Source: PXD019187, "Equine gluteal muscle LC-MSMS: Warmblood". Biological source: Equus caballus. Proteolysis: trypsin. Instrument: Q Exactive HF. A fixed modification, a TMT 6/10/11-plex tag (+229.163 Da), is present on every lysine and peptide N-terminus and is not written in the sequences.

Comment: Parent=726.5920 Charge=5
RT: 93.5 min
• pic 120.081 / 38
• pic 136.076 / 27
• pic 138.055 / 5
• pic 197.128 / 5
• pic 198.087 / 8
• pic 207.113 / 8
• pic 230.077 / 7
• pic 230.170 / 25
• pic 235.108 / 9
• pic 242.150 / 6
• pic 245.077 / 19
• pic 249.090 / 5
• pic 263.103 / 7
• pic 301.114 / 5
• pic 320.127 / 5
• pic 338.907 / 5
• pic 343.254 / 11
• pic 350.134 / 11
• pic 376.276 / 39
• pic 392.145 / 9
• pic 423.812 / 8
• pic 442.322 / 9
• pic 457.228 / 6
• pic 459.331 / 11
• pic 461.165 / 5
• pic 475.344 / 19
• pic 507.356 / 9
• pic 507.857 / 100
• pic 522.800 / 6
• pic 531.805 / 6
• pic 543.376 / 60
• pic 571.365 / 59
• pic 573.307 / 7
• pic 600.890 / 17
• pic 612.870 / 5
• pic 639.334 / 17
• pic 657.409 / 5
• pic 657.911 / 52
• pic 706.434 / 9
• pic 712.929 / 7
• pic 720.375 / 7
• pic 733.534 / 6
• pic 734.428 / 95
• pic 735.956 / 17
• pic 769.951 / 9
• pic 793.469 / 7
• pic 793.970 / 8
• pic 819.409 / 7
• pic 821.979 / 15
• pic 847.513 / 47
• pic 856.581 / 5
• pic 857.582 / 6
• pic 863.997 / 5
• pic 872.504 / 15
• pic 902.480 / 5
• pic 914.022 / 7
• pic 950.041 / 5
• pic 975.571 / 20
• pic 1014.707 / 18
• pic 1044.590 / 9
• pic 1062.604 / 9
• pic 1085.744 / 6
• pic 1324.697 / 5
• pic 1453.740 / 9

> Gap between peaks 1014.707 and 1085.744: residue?
Taking the difference yields 71.037, in agreement with alanine (A), residue mass 71.037.

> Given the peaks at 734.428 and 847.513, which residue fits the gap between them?
The spacing comes out at 113.085. That corresponds to leucine or isoleucine (L/I), residue mass 113.084.

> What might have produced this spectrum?
IVEYLQSFDEITAM[+15.9949]TGDGVNDAPALKK
ID confidence: very high

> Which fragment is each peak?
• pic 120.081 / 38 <imm(F)>
• pic 136.076 / 27 <imm(Y)>
• pic 138.055 / 5 <unknown>
• pic 197.128 / 5 <unknown>
• pic 198.087 / 8 <unknown>
• pic 207.113 / 8 <SF-CO internal>
• pic 230.077 / 7 <ND internal>
• pic 230.170 / 25 <tag ion>
• pic 235.108 / 9 <SF internal>
• pic 242.150 / 6 <LQ internal>
• pic 245.077 / 19 <DE internal>
• pic 249.090 / 5 <M[+15.9949]T internal>
• pic 263.103 / 7 <FD internal>
• pic 301.114 / 5 <NDA internal>
• pic 320.127 / 5 <TAM[+15.9949] internal>
• pic 338.907 / 5 <y5+++>
• pic 343.254 / 11 <b1>
• pic 350.134 / 11 <SFD internal>
• pic 376.276 / 39 <y1>
• pic 392.145 / 9 <FDE internal>
• pic 423.812 / 8 <y3++>
• pic 442.322 / 9 <b2>
• pic 457.228 / 6 <unknown>
• pic 459.331 / 11 <y4++>
• pic 461.165 / 5 <unknown>
• pic 475.344 / 19 <unknown>
• pic 507.356 / 9 <unknown>
• pic 507.857 / 100 <y5++>
• pic 522.800 / 6 <unknown>
• pic 531.805 / 6 <unknown>
• pic 543.376 / 60 <y6++>
• pic 571.365 / 59 <b3>
• pic 573.307 / 7 <unknown>
• pic 600.890 / 17 <y7++>
• pic 612.870 / 5 <unknown>
• pic 639.334 / 17 <unknown>
• pic 657.409 / 5 <unknown>
• pic 657.911 / 52 <y8++>
• pic 706.434 / 9 <a4>
• pic 712.929 / 7 <unknown>
• pic 720.375 / 7 <unknown>
• pic 733.534 / 6 <y2>
• pic 734.428 / 95 <b4>
• pic 735.956 / 17 <y10++>
• pic 769.951 / 9 <unknown>
• pic 793.469 / 7 <y11++>
• pic 793.970 / 8 <y11++ 13C>
• pic 819.409 / 7 <unknown>
• pic 821.979 / 15 <y12++>
• pic 847.513 / 47 <b5>
• pic 856.581 / 5 <unknown>
• pic 857.582 / 6 <unknown>
• pic 863.997 / 5 <y13-NH3++>
• pic 872.504 / 15 <y13++>
• pic 902.480 / 5 <unknown>
• pic 914.022 / 7 <unknown>
• pic 950.041 / 5 <unknown>
• pic 975.571 / 20 <b6>
• pic 1014.707 / 18 <y5>
• pic 1044.590 / 9 <b7-H2O>
• pic 1062.604 / 9 <b7>
• pic 1085.744 / 6 <y6>
• pic 1324.697 / 5 <b9>
• pic 1453.740 / 9 <b10>

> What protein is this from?
Calcium-transporting ATPase (ATP2A1, A0A5F5PZQ9), residues 686 to 712.

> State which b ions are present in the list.
b1, b2, b3, b4, b5, b6, b7, b9 and b10.

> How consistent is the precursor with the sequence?
theoretical_mz=726.5936; error=-2.2 ppm.

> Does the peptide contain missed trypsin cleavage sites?
1; cleavage was missed after K26.